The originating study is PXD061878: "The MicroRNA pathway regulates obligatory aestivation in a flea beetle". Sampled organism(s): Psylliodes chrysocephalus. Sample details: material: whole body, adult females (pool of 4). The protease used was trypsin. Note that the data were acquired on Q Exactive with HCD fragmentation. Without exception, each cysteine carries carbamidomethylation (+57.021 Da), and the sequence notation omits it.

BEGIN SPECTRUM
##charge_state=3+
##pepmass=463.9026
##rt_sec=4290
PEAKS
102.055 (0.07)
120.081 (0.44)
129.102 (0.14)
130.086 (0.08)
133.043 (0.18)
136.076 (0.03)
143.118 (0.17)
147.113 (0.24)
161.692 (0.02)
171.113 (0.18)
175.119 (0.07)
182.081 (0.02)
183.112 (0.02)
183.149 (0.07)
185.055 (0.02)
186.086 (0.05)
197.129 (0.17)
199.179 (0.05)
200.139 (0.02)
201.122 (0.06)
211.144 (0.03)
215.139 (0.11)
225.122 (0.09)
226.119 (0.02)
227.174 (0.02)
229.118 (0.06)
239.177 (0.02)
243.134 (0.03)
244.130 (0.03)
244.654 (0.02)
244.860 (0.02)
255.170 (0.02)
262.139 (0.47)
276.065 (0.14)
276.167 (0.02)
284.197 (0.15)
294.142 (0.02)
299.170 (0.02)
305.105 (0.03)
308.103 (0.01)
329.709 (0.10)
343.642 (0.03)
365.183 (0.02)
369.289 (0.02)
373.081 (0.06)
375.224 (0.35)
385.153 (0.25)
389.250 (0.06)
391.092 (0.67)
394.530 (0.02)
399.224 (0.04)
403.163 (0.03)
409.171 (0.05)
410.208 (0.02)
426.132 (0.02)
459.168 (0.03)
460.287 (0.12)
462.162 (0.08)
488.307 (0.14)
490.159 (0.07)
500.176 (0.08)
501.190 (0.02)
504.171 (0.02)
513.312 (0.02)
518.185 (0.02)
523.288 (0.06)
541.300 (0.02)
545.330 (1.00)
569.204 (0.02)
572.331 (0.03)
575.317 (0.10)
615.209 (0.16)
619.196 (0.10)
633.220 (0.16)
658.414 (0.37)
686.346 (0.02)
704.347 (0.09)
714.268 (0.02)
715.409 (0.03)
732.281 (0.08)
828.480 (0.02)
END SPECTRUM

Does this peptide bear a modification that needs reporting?
No modification to report.

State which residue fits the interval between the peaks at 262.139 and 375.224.
Peak-to-peak difference 113.085; matches leucine or isoleucine (L/I), residue mass 113.084.

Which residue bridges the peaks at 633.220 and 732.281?
The match is valine (V): gap 99.061, residue mass 99.068.

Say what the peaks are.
{"545.330": "y5", "391.092": "internal-CDD", "262.139": "y2", "658.414": "y6", "375.224": "y3", "385.153": "b3-H2O", "147.113": "y1", "171.113": "internal-LG", "133.043": "imm. C(cam)", "143.118": "internal-LG-CO", "633.220": "b5", "615.209": "b5-H2O", "284.197": "internal-LGL", "129.102": "y1-H2O", "276.065": "internal-CD", "488.307": "y4", "215.139": "a2", "329.709": "y6^2+", "225.122": "b2-H2O", "732.281": "b6", "130.086": "y1-NH3", "500.176": "b4-H2O", "490.159": "internal-CDDV", "102.055": "a1", "201.122": "internal-LD-CO", "229.118": "internal-LD", "199.179": "internal-LL-CO", "399.224": "internal-GLLD", "244.130": "y2-H2O", "243.134": "b2", "403.163": "b3", "244.654": "y4^2+", "227.174": "internal-LL", "518.185": "b4", "714.268": "b6-H2O"}

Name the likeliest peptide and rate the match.
1. EICDDVLGLLDK (99%)